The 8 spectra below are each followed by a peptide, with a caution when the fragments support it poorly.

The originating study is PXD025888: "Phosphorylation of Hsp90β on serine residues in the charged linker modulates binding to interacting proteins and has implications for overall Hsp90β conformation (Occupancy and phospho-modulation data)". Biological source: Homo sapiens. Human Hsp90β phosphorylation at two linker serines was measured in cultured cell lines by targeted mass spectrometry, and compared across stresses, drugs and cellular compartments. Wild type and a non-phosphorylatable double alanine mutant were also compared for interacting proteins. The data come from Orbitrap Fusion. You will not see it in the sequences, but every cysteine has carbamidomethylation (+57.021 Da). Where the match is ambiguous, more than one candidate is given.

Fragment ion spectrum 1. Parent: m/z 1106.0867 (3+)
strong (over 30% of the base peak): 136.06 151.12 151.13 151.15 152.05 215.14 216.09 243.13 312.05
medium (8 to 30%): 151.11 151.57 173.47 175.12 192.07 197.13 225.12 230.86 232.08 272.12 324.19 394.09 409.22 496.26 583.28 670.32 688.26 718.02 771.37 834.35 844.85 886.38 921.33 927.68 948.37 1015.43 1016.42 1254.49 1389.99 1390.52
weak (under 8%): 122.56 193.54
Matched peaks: no ion series assigned
Interpretation: no reliable match

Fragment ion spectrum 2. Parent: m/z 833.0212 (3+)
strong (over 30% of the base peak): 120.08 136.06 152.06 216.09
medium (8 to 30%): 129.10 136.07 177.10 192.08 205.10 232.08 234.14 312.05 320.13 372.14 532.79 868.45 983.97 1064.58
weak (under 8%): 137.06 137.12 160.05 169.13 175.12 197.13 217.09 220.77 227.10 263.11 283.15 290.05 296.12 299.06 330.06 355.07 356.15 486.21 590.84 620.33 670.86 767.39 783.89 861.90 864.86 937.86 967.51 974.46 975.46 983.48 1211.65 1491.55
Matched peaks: 234.14 -> y2+ | 620.33 -> y5+ | 767.39 -> y6+ | 868.45 -> y7+ | 967.51 -> y8+ | 1064.58 -> y9+ | 532.79 -> y9++ | 1211.65 -> y10+ | 205.10 -> b2+ | 320.13 -> b3+ | 129.10 -> y1-H2O+ | 177.10 -> a2+ | 356.15 -> internal-PEE | 120.08 -> immonium F
Interpretation: GFDNPEENS[+79.9663]SEFPVTFKEESK
Estimated probability: 0.50
Not ruled out: GFDNPEENSS[+79.9663]EFPVTFKEESK [0.50]
Positional isomers that this scan does not fully resolve.

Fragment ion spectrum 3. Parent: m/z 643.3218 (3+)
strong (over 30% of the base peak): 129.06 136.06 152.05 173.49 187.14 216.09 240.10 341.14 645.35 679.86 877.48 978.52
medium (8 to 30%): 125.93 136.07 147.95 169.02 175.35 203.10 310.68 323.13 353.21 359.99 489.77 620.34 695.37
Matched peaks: no ion series assigned
Interpretation: none found

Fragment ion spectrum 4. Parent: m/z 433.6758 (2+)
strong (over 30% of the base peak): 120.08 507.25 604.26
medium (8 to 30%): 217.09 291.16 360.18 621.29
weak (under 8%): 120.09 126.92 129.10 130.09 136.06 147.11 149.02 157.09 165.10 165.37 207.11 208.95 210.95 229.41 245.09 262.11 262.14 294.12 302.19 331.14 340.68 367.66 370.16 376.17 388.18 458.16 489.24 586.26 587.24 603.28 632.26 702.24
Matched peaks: 147.11 -> y1+ | 291.16 -> y3+ | 458.16 -> y4+ | 262.11 -> b2+ | 129.10 -> y1-H2O+ | 130.09 -> y1-NH3+ | 360.18 -> y4-H3PO4+ | 507.25 -> y5-H3PO4+ | 587.24 -> y5-H2O+ | 294.12 -> y5-H2O++ | 621.29 -> y6-H3PO4+ | 245.09 -> b2-NH3+ | 702.24 -> b6-H2O+ | 120.08 -> immonium F
Interpretation: FNFS[+79.9663]GSK
Estimated probability: 0.95
Not ruled out: none

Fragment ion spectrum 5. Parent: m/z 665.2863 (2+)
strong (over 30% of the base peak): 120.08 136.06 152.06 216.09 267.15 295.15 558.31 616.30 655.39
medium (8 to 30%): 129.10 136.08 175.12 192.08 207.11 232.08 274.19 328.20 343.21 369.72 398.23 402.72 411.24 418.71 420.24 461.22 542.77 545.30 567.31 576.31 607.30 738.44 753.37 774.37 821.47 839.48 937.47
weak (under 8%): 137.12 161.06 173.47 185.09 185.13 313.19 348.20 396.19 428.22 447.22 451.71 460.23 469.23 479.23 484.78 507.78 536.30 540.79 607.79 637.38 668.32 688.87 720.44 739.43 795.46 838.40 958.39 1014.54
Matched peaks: 175.12 -> y1+ | 274.19 -> y2+ | 753.37 -> y6+ | 295.15 -> b2+ | 396.19 -> b3+ | 343.21 -> y3-H3PO4+ | 655.39 -> y6-H3PO4+ | 328.20 -> y6-H3PO4++ | 418.71 -> y7-H3PO4++ | 469.23 -> y8-H3PO4++ | 542.77 -> y9-H3PO4++ | 479.23 -> b4-H3PO4+ | 267.15 -> a2+ | 616.30 -> p-H3PO4++ | 313.19 -> internal-PSK | 120.08 -> immonium F
Interpretation: FFTT[+79.9663]PSKS[+79.9663]VR
Estimated probability: 0.80
Not ruled out: FFTT[+79.9663]PS[+79.9663]KSVR [0.15]
Positional isomers that this scan does not fully resolve.

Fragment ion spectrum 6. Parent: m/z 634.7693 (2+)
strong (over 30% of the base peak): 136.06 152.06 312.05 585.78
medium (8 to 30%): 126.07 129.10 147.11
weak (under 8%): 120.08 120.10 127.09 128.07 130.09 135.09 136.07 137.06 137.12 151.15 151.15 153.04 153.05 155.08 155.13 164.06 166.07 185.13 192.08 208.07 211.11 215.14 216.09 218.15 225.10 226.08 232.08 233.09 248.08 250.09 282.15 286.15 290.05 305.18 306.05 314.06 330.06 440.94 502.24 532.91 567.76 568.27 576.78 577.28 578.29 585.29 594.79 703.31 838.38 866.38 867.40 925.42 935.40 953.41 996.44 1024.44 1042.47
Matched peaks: 147.11 -> y1+ | 218.15 -> y2+ | 305.18 -> y3+ | 286.15 -> b2+ | 577.28 -> b5+ | 129.10 -> y1-H2O+ | 130.09 -> y1-NH3+ | 502.24 -> b4-H2O+ | 703.31 -> b7-H3PO4+ | 866.38 -> b8-H3PO4+ | 953.41 -> b9-H3PO4+ | 1024.44 -> b10-H3PO4+ | 585.78 -> p-H3PO4++ | 120.08 -> immonium F | 136.07 -> immonium Y | 578.29 -> b5+ 13C | 867.40 -> b8-H3PO4+ 13C
Interpretation: REFSGGS[+79.9663]YSAK
Estimated probability: 0.80
Not ruled out: REFS[+79.9663]GGSYSAK [0.20]
Positional isomers that this scan does not fully resolve.

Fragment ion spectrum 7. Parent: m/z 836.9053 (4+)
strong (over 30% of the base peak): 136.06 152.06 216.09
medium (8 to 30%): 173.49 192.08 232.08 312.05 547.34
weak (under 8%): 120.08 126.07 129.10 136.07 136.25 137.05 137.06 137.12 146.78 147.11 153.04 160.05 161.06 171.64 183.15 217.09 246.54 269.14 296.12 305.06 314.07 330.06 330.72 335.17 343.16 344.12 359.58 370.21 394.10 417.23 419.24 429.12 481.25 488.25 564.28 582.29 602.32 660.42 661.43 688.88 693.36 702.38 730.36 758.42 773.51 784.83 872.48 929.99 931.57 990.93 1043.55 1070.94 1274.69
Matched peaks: no ion series assigned
Interpretation: not identified

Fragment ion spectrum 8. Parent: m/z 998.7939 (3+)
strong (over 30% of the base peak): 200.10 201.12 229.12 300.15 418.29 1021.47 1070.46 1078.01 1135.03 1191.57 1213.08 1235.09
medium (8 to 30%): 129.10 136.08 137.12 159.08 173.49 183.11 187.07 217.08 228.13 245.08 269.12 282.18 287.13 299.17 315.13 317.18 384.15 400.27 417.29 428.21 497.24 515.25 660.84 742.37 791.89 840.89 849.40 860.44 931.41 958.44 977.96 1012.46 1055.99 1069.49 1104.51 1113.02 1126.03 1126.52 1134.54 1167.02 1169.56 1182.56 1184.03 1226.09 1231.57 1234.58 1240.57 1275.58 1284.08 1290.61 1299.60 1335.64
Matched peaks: 418.29 -> y3+ | 958.44 -> y8+ | 840.89 -> y13++ | 1070.46 -> y17++ | 1184.03 -> y19++ | 1240.57 -> y20++ | 1284.08 -> y21++ | 229.12 -> b2+ | 300.15 -> b3+ | 428.21 -> b4+ | 515.25 -> b5+ | 742.37 -> b7+ | 137.12 -> y1-H2O+ | 660.84 -> y11-H3PO4++ | 791.89 -> y13-H3PO4++ | 849.40 -> y14-H3PO4++ | 977.96 -> y16-H3PO4++ | 1021.47 -> y17-H3PO4++ | 1078.01 -> y18-H3PO4++ | 1135.03 -> y19-H3PO4++ | 1191.57 -> y20-H3PO4++ | 1231.57 -> y20-H2O++ | 1235.09 -> y21-H3PO4++ | 1275.58 -> y21-NH3++ | 497.24 -> b5-H2O+ | 1182.56 -> b11-NH3+ | 201.12 -> a2+ | 159.08 -> internal-DA-CO | 187.07 -> internal-DA | 200.10 -> internal-AQ | 217.08 -> internal-ED-CO | 228.13 -> internal-LN | 245.08 -> internal-ED | 269.12 -> internal-AQS-H2O | 287.13 -> internal-AQS | 315.13 -> internal-DAQ | 136.08 -> immonium Y
Interpretation: LDAQSLNLSQEDFDR[+10.0083]YMSGQTS[+79.9663]PR[+10.0083]K[+8.0142]
Estimated probability: 0.90
Not ruled out: none